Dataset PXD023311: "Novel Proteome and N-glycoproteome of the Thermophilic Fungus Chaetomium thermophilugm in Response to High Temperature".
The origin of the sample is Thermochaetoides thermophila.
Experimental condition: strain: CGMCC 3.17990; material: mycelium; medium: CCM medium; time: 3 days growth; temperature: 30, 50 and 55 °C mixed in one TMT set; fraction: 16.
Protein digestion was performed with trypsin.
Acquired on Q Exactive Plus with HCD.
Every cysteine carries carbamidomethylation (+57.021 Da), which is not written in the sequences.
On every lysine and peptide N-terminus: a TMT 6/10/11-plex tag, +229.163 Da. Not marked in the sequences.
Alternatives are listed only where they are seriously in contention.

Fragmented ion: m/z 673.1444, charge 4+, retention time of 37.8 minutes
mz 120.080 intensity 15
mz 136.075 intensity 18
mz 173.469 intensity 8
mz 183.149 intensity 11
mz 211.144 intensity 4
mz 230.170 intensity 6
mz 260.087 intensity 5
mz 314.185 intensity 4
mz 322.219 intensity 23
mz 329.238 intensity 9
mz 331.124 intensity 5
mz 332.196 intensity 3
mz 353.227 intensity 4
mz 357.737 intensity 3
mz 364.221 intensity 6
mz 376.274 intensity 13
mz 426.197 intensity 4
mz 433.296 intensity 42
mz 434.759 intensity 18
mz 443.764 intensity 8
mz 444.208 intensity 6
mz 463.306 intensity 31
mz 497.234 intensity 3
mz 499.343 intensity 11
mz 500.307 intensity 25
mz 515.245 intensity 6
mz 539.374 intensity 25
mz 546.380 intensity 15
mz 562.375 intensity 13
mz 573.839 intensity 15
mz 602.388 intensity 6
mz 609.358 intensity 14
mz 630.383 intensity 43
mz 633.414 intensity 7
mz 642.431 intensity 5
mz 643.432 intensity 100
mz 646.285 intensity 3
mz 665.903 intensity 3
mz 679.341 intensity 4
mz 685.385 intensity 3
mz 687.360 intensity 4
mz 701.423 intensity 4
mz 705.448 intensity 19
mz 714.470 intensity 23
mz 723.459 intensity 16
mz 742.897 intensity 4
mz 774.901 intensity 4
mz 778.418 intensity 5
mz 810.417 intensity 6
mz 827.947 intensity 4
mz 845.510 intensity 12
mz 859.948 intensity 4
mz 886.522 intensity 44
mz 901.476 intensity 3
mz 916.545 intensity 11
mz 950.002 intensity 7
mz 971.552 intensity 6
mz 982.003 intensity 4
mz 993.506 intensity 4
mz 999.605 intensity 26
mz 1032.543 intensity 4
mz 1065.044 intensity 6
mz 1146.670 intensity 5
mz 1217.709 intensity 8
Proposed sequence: VPIPSYLFALASGDIAMAPIGK
Posterior probability: 90%
Modifications: only the fixed ones; Elemental formula: C121[13C]8H207N25[15N]2O32S; Explained intensity: 60%; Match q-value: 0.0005; Precursor neutral mass: 2688.548 Da
Peak assignments: 120.080 (immonium F), 136.075 (immonium Y), 183.149 (int. PI-CO), 211.144 (int. PI), 230.170 (whole tag), 260.087 (int. SGD), 322.219 (y4²⁺), 329.238 (b1), 331.124 (int. ASGD), 332.196 (int. LFA), 357.737 (y5²⁺), 376.274 (y1), 433.296 (y2), 539.374 (b3), 546.380 (y3), 643.432 (y4), 679.341 (int. PSYLFA), 705.448 (b5-H2O), 714.470 (y5), 723.459 (b5), 845.510 (y6), 886.522 (b6), 916.545 (y7), 999.605 (b7), 1146.670 (b8), 1217.709 (b9)